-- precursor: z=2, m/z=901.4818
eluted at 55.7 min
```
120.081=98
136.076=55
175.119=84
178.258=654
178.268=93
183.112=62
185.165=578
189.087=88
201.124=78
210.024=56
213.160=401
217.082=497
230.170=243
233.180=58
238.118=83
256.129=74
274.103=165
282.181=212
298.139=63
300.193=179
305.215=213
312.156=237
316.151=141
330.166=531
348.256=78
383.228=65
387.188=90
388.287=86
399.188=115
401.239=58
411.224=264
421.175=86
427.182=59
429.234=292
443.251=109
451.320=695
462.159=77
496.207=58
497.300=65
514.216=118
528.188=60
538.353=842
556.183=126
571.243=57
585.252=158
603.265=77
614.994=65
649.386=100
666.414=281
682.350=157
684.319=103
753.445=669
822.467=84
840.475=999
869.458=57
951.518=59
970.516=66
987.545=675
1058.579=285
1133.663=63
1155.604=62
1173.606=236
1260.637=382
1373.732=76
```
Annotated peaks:
* 451.320 = y1 +K(+304.21)
* 538.353 = y2 +S
* 666.414 = y3 +Q
* 753.445 = y4 +S
* 840.475 = y5 +S
* 987.545 = y6 +F
* 1058.579 = y7 +A
* 1173.606 = y8 +D
* 1260.637 = y9 +S
* 1373.732 = y10 +L
* 213.160 = b2 +VI
* 300.193 = b3 +S
* 429.234 = b4 +E
* 649.386 = y3-NH3
* 822.467 = y5-H2O
* 970.516 = y6-NH3
* 1155.604 = y8-H2O
* 282.181 = b3-H2O
* 411.224 = b4-H2O
* 185.165 = a2
* 401.239 = a4
* 183.112 = IS-H2O internal
* 189.087 = SE-CO internal
* 201.124 = IS internal
* 217.082 = SE internal
* 274.103 = SDA internal
* 298.139 = LSD-H2O internal
* 312.156 = ISE-H2O internal
* 316.151 = LSD internal
* 330.166 = ISE internal
* 387.188 = LSDA internal
* 421.175 = SDAF internal
* 443.251 = ISEL internal
* 120.081 = immonium F
* 305.215 = intact tag
Call: VISELSDAFSSQSK(+304.21)
Chance of being right: 99%
Alternatives: none
Mods: a TMTpro tag on K14
Molecular formula: C72[13C]7H129N17[15N]2O28
Calculated mass: 1800.9430 Da
Precursor error: +3.4 ppm
Cleavages seen: 12 of 13
Source protein: Sorbin and SH3 domain containing 1 (Sorbs1, A0A5F8MPJ2)
Precursor neutral mass: 1800.949 Da
Order not shown by the fragments: V1-I2

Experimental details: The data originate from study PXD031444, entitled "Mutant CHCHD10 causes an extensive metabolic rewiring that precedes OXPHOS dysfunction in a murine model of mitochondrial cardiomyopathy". The material is from Mus musculus. Sample conditions: material: heart. The peptides result from digestion with trypsin. Fragmentation was carried out by HCD, with Orbitrap Fusion Lumos as the instrument.